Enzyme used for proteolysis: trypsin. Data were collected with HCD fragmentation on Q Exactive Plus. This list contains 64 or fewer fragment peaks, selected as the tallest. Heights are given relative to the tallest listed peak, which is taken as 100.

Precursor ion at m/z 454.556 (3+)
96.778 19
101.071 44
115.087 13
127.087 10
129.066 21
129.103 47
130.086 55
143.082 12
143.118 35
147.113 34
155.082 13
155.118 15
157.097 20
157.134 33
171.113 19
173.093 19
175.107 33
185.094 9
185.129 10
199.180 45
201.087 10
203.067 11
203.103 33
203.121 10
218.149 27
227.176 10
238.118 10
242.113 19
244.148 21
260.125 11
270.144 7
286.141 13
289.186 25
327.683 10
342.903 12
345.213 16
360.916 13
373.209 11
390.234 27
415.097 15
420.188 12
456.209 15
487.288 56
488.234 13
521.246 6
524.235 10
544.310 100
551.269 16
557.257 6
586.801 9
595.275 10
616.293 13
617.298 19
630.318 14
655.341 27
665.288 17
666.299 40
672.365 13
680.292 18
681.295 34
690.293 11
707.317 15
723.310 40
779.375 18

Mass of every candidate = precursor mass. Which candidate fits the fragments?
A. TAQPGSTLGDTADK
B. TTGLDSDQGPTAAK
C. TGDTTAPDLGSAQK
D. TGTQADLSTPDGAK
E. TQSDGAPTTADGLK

Candidate B, TTGLDSDQGPTAAK. Matched b and y ions: 2 for A, 13 for B, 1 for C, 3 for D and 1 for E.

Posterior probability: 99%
Marked peaks: 544.310 y6; 487.288 y5; 130.086 y1-NH3; 129.103 y1-H2O; 101.071 immonium Q; 143.118 int GL-CO; 147.113 y1; 203.103 b2; 175.107 a2; 655.341 y7-NH3; 390.234 y4; 218.149 y2; 289.186 y3; 244.148 y5++; 171.113 int GL; 242.113 b3-H2O; 173.093 int TA; 345.213 a4; 488.234 b5; 115.087 int AA-CO; 672.365 y7; 286.141 int GLD; 155.082 int GP; 143.082 int AA; 203.067 int DS; 260.125 b3; 690.293 b7; 373.209 b4; 327.683 y7-H2O++; 127.087 int GP-CO; 185.094 b2-H2O; 270.144 int PTA; 557.257 b6-H2O